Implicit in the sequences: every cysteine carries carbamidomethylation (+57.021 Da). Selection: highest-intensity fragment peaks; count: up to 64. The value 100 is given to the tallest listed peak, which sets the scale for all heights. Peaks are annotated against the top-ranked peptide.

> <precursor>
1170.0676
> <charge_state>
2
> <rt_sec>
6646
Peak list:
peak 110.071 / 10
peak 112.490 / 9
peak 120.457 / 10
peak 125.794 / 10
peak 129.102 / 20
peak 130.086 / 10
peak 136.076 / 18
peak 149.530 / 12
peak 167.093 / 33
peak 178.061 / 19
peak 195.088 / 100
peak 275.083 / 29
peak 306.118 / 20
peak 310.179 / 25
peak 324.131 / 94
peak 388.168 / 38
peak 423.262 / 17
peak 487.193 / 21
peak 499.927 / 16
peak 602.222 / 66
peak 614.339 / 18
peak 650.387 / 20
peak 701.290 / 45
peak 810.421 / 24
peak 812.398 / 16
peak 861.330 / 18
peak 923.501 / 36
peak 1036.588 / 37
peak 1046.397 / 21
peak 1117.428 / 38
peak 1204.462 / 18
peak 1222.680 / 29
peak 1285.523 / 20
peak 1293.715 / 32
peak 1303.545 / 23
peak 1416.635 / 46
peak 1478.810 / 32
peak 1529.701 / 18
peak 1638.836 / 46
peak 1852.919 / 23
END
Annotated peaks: Imm-H (110.07), y1-H2O (129.10), y1-NH3 (130.09), Imm-Y (136.08), a2 (167.09), b2 (195.09), int. CN (275.08), b3-H2O (306.12), y2 (310.18), b3 (324.13), int. LCN (388.17), y3 (423.26), b4 (487.19), b5 (602.22), y5 (650.39), b6 (701.29), y6 (810.42), b7 (861.33), y7 (923.50), y8 (1036.59), b9 (1046.40), b10 (1117.43), b11 (1204.46), y10 (1222.68), b12-H2O (1285.52), y11 (1293.72), b12 (1303.55), b13 (1416.64), y13 (1478.81), b14 (1529.70), y14 (1638.84), y16 (1852.92)
ID: GHEYDVCNAASVLLCNLLYK
How sure: high
Modifications: only the fixed ones; Theoretical neutral mass: 2338.1086 Da; Matched intensity: 90%; Cleavages seen: 15 of 19; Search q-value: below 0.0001; Source protein: Anonymous antigen-1, putative (TGME49_312630, S8ERI9); Species: Toxoplasma gondii; Precursor neutral mass: 2338.121 Da; Order not fixed by the main ion series: G1-H2, N8-A9, N16-L17, Y19-K20

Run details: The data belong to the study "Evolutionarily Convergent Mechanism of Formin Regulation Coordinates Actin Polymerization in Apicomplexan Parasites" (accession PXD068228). Biological source: Toxoplasma gondii ME49. Experimental condition: strain: ME49; extract: in-gel tryptic digest. The sample was digested using trypsin. The peptides were measured on Orbitrap Eclipse.